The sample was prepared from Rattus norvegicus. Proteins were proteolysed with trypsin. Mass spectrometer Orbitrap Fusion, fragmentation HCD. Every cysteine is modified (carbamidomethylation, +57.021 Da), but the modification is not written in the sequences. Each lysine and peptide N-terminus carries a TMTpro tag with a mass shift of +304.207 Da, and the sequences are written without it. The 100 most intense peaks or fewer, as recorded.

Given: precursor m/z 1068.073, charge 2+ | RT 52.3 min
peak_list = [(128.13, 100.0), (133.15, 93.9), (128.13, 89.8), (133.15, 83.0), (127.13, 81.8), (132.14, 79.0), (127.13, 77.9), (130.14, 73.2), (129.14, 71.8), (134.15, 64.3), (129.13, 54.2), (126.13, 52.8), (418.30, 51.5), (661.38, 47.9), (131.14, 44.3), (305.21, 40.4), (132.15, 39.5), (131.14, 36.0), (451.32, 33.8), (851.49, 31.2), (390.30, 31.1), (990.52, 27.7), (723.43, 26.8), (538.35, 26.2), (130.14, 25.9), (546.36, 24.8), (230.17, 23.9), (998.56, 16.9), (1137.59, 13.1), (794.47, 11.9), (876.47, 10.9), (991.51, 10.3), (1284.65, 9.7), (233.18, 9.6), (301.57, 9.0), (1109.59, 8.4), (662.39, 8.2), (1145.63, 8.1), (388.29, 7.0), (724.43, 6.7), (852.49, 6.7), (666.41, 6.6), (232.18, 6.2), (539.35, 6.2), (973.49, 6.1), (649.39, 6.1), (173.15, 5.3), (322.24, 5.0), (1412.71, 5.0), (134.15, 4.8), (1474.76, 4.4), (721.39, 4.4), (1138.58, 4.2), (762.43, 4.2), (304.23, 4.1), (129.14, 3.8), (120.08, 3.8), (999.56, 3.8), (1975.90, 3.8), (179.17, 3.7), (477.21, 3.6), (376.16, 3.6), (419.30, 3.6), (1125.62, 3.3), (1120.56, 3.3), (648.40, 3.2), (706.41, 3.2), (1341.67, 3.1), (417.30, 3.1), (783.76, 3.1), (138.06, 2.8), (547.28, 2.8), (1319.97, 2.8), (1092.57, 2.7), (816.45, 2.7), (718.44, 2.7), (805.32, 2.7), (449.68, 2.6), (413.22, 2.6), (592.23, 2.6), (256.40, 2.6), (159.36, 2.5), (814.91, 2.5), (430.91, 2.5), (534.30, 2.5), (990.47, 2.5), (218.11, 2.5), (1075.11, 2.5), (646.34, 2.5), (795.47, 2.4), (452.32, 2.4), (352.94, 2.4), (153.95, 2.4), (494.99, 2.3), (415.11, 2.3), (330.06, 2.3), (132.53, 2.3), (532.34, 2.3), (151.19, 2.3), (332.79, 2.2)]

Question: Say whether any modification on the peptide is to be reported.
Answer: Nope.

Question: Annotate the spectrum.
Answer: tag reporter (128.13), tag reporter (133.15), tag reporter (128.13), tag reporter (133.15), tag reporter (127.13), tag reporter (132.14), tag reporter (127.13), tag reporter (130.14), tag reporter (129.14), tag reporter (134.15), tag reporter (129.13), tag reporter (126.13), b1 (418.30), b3 (661.38), tag reporter (131.14), cleaved tag (305.21), tag reporter (132.15), tag reporter (131.14), y1 (451.32), y6 (851.49), a1 (390.30), b6 (990.52), y4 (723.43), y2 (538.35), tag reporter (130.14), b2 (546.36), y7 (998.56), b7 (1137.59), y5 (794.47), b5 (876.47), b8 (1284.65), a7 (1109.59), b3 M+1 (662.39), y8 (1145.63), y4 M+1 (724.43), y6 M+1 (852.49), y3 (666.41), y2 M+1 (539.35), b6-NH3 (973.49), y3-NH3 (649.39), b10 (1412.71), tag reporter (134.15), y11 (1474.76), b7 M+1 (1138.58), b4 (762.43), tag reporter (129.14), Imm-F (120.08), y7 M+1 (999.56), internal TNNF (477.21), internal NNF (376.16), b1 M+1 (419.30), b7-NH3 (1120.56), y3-H2O (648.40), y4-NH3 (706.41), b9 (1341.67), y5 M+1 (795.47), y1 M+1 (452.32)

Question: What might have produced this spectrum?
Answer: LQDTNNFFGAGQSK (confidence 99%)